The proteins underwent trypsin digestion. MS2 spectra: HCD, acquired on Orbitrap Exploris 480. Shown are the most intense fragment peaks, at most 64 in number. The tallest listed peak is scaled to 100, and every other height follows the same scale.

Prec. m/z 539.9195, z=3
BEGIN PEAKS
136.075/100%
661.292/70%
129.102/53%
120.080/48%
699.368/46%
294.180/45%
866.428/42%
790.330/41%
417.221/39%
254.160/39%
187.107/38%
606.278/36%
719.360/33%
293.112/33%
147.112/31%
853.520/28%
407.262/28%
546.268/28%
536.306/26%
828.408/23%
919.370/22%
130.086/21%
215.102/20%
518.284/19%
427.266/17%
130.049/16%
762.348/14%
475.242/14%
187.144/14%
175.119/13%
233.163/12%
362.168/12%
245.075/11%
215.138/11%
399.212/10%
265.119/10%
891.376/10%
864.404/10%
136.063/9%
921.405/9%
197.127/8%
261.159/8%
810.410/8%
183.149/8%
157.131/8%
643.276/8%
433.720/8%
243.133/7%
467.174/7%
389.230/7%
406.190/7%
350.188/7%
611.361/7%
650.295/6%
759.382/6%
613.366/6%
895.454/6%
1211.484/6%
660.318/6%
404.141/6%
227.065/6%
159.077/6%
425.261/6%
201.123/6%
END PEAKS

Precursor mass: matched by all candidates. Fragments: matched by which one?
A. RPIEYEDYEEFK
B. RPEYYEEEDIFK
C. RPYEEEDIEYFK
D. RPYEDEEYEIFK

Choice D, RPYEDEEYEIFK. The matched b and y ions number 3 for A, 6 for B, 8 for C and 14 for D.

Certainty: high
Fragment matches: y1 = 147.112, y2 = 294.180, y3 = 407.262, y4 = 536.306, y5 = 699.368, y5++ = 350.188, y6 = 828.408, b2 = 254.160, b3 = 417.221, b4 = 546.268, b5 = 661.292, b6 = 790.330, b7 = 919.370, b9 = 1211.484, y1-H2O = 129.102, y1-NH3 = 130.086, y6-H2O = 810.410, y6-NH3++ = 406.190, b3-H2O = 399.212, b4-NH3++ = 265.119, b5-H2O = 643.276, a3 = 389.230, a7 = 891.376, internal EI-CO = 215.138, internal ED-H2O = 227.065, internal IF-CO = 233.163, internal EI = 243.133, internal ED = 245.075, internal IF = 261.159, internal YE = 293.112, imm. F = 120.080, imm. Y = 136.075